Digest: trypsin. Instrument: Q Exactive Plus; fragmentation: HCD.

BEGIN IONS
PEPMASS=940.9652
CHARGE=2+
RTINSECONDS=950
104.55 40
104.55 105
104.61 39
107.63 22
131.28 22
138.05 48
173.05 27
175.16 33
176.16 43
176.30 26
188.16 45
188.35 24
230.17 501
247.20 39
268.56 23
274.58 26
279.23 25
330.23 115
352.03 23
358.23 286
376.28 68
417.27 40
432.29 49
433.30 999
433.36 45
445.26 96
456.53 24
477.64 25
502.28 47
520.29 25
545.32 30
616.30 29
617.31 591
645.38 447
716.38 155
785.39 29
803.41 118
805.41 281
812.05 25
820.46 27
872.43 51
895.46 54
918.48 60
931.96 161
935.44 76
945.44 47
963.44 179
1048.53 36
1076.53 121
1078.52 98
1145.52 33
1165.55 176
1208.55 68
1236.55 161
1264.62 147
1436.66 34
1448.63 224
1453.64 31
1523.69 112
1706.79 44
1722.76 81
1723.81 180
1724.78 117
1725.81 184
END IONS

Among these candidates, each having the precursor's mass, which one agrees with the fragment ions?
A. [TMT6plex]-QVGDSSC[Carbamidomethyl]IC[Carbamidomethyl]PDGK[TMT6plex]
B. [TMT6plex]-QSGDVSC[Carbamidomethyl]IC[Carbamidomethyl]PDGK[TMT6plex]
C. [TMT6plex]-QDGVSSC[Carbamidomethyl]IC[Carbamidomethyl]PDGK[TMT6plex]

Option B: [TMT6plex]-QSGDVSC[Carbamidomethyl]IC[Carbamidomethyl]PDGK[TMT6plex].

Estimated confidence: 0.99
Fragment assignments: y1 +K[TMT6plex] 376.28, y2 +G 433.30, y4 +PD 645.38, y5 +C[Carbamidomethyl] 805.41, y6 +I 918.48, y7 +C[Carbamidomethyl] 1078.52, y8 +S 1165.55, y9 +V 1264.62, y11 +GD 1436.66, y12 +S 1523.69, b1 +[TMT6plex]-Q 358.23, b2 +S 445.26, b3 +G 502.28, b4 +D 617.31, b5 +V 716.38, b6 +S 803.41, b7 +C[Carbamidomethyl] 963.44, b8 +I 1076.53, b9 +C[Carbamidomethyl] 1236.55, b11 +PD 1448.63, b6-H2O 785.39, b7-H2O 945.44, a1 330.23, a2 417.27, a7 935.44, a8 1048.53, a9 1208.55, prec-H2O 2+ 931.96, whole tag 230.17